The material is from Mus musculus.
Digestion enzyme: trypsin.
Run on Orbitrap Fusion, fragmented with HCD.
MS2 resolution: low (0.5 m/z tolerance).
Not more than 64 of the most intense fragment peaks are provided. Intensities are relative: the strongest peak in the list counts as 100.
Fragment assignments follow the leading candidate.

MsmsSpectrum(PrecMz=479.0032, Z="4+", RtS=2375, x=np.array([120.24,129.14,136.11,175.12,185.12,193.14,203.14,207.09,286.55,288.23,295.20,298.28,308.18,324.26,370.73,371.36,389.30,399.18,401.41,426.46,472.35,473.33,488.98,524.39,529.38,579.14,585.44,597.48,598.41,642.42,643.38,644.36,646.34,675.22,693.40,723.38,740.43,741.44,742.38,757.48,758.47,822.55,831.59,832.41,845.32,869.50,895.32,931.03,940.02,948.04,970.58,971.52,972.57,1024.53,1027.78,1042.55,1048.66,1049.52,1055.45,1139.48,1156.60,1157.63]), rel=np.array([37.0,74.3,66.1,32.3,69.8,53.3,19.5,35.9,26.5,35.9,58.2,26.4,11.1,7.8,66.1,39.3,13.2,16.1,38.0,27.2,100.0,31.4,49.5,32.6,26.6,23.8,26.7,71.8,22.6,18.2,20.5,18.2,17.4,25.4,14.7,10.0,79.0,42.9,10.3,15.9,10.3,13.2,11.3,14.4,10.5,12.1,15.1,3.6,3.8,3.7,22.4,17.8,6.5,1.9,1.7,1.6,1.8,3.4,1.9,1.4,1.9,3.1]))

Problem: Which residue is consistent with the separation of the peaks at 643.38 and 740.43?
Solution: The difference is 97.05, which corresponds to proline (P), residue mass 97.05.

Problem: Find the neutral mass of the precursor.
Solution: Result 1911.984 Da; calc: (m/z − 1.00728) × 4.

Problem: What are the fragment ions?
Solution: imm. F = 120.24, y1 = 175.12, y2 = 288.23, y8³⁺ = 324.26, y6²⁺ = 370.73, b3 = 389.30, b9²⁺ = 472.35, y10²⁺ = 579.14, y5 = 643.38, y6-NH3 = 723.38, y6 = 740.43, y6 iso1 = 741.44, b7 = 757.48, y7 = 869.50, y8 = 970.58

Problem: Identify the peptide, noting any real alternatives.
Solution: MKELGPTSVTEPAHFLR
Confidence in the match: 99%